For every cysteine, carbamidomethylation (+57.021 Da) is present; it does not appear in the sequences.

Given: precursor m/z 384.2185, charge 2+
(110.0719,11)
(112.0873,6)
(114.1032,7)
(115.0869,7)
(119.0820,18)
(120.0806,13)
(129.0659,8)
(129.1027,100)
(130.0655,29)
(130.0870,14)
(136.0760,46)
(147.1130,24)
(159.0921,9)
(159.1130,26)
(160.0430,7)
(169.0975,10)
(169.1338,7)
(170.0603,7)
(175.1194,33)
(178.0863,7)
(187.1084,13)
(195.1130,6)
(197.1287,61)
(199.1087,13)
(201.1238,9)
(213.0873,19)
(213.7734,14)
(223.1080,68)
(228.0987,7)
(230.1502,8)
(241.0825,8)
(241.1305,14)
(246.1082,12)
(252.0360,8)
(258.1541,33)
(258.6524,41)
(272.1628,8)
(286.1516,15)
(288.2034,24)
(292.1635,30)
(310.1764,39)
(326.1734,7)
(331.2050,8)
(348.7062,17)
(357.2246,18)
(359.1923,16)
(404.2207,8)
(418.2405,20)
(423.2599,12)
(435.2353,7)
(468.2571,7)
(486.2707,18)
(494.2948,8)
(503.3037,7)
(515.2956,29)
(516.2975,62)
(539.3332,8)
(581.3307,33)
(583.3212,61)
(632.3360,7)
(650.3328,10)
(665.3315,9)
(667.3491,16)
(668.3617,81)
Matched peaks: y1 +K at 147.1130; y2 +Y at 310.1764; y3 +L at 423.2599; y4 +A at 494.2948; y5 +S at 581.3307; y6 +S at 668.3617; b2 +VS at 187.1084; y1-18 at 129.1027; y1-17 at 130.0870; y2-18 at 292.1635; y6-17(2+) at 326.1734; b2-18 at 169.0975; a2 at 159.1130; internal-SSA-18 at 228.0987; internal-SSA at 246.1082; internal-SAL at 272.1628; internal-SSAL at 359.1923; Imm-Y at 136.0760
Ranked matches:
1) VSSALYK (99%)
Formula: C35H58N8O11; Calculated mass: 766.4225 Da; Mass error: -0.1 ppm; Matched intensity: 37%; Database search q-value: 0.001; From protein: Cytoplasmic FMR1-interacting protein 1 homolog (cyfip1, Q90YM8); Position in protein: 772-778; Protein's organism: Danio rerio; Precursor neutral mass: 766.422 Da

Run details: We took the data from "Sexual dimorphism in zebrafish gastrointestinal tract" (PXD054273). The sample was obtained from Danio rerio. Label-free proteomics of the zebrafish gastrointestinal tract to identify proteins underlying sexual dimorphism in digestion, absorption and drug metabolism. Conditions of this sample: material: gastrointestinal tract. The protease here was trypsin. The measurements used Q Exactive HF as the mass spectrometer and HCD for fragmentation.